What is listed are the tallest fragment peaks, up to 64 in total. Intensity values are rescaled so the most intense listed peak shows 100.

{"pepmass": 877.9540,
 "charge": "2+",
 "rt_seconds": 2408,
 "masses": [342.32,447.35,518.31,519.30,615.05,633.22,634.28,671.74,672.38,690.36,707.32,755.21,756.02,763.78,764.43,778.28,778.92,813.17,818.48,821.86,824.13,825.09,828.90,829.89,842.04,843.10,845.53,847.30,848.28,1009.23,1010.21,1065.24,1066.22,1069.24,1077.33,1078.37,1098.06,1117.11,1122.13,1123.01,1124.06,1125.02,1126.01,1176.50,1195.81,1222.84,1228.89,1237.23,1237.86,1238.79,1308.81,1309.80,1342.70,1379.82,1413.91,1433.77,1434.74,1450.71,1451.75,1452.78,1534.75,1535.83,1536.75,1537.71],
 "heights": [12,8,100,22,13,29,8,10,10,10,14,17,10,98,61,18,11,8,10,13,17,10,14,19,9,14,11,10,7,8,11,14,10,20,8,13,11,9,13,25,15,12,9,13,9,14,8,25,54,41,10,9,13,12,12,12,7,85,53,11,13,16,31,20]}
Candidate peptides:
- [+42.0106]-ADIANYK[+304.2054]DAASNR | 99%
Bond coverage: 9 of 12; Neutral mass: 1753.893 Da
Peak identities: b3 = 342.32, y4 = 447.35, y5 = 518.31, y5 M+1 = 519.30, y8(2+) = 615.05, y6 = 633.22, y6 M+1 = 634.28, b6 = 690.36, y10(2+) = 707.32, y11(2+) = 763.78, y8 = 1228.89, b8 = 1237.86, b8 M+1 = 1238.79, b9 = 1308.81, b9 M+1 = 1309.80, y9 = 1342.70, b10 = 1379.82, y10 = 1413.91

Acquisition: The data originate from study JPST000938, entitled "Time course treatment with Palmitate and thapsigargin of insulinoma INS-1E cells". The sample under study is from Rattus rattus. Experimental condition: material: INS-1E insulinoma cells; strain: INS-1E. The digest was prepared with trypsin. MS instrument: LTQ Orbitrap Velos | fragmentation: CID. Fragment masses are of low resolution, good to about 0.5 m/z.